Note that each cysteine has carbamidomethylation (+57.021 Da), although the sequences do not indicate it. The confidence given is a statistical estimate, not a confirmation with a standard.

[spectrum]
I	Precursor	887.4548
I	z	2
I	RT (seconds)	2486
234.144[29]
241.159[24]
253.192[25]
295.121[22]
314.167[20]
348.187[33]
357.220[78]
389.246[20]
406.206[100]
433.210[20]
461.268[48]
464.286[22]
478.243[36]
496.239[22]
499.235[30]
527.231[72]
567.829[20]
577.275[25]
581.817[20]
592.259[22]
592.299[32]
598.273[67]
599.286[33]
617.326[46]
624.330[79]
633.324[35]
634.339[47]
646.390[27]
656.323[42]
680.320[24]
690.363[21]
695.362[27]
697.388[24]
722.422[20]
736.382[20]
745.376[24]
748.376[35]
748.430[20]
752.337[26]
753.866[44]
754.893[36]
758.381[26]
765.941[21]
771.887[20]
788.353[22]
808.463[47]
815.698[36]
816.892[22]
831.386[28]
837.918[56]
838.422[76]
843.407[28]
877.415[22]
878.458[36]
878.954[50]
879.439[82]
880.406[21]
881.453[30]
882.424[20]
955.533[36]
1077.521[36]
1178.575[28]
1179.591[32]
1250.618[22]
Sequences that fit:
  VKEFEADFIAYLNSK | tentative
  VKEFEADFLAYLNSK | tentative
Mass alone cannot separate the I and L versions.
Neutral mass: 1772.895 Da
Interpreted peaks, assuming the first: 234.144 y2 | 348.187 y3 | 461.268 y4 | 624.330 y5 | 695.362 y6 | 808.463 y7 | 955.533 y8 | 837.918 y14 2+ | 357.220 b3 | 633.324 b5 | 878.458 precursor-H2O 2+ | 878.954 precursor-NH3 2+ | 838.422 y14 2+ iso1

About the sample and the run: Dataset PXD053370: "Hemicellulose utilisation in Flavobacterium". The sample under study is from Flavobacterium sp. F52. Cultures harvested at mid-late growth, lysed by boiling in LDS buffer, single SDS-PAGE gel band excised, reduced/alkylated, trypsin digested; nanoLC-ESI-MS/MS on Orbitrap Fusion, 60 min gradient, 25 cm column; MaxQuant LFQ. Recorded for this sample: material: whole cells; medium: minimal A medium with glucose. Cleavage enzyme: trypsin. Measurements were performed with Orbitrap Fusion as the instrument.